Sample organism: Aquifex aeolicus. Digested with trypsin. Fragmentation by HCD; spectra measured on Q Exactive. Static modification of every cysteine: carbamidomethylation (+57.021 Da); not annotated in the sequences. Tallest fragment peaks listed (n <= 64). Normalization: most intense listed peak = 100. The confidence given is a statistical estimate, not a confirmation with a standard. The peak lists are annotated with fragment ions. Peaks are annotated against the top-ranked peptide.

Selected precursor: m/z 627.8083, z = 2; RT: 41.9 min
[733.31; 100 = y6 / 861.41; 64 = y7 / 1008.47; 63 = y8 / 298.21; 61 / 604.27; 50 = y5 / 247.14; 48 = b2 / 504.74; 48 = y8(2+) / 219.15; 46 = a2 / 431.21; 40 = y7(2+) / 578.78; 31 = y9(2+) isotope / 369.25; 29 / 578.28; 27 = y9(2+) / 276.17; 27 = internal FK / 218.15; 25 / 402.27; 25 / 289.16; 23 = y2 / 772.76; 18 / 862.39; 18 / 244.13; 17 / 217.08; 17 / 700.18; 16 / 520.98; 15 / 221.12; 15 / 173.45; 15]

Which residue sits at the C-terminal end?
R, that is, arginine.

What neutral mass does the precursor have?
1253.602 Da, from (m/z − 1.00728) × 2.

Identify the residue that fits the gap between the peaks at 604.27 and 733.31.
The observed gap, 129.04, agrees with the residue mass of glutamate (E), 129.04.

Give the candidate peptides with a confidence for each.
VFFKEGEENR, 0.99

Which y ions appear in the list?
y2, y5, y6, y7, y8 and y9.